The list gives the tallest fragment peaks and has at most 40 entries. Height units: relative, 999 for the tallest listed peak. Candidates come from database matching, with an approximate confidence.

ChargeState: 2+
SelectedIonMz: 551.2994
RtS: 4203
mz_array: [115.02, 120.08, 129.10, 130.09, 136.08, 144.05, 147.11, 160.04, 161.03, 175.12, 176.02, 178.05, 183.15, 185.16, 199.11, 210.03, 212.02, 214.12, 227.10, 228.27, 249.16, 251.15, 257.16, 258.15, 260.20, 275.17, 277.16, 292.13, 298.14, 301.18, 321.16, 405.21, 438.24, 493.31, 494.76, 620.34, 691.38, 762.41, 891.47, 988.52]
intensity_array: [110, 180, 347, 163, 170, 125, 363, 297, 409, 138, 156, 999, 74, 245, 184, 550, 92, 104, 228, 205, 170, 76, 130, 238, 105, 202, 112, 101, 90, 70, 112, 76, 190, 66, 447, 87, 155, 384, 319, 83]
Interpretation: LPEAASC[+57.0215]LLK - high
Elemental formula: C48H84N12O15S
Precursor mass error: -5.2 ppm
Explained intensity: 31%
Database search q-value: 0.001
Observed mass: 1100.584 Da
Residues whose order the peaks leave open: S6-L8
Identified fragments: 147.11 [y(1)], 260.20 [y(2)], 620.34 [y(5)], 691.38 [y(6)], 762.41 [y(7)], 891.47 [y(8)], 988.52 [y(9)], 494.76 [y(9)^2+], 129.10 [y(1)-H2O], 130.09 [y(1)-NH3], 183.15 [a(2)], 298.14 [PEA internal]

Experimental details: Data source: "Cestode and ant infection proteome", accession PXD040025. The specimen is from Temnothorax nylanderi. Protein cleavage by trypsin. Peptides were fragmented with HCD and the spectra were recorded on Q Exactive HF.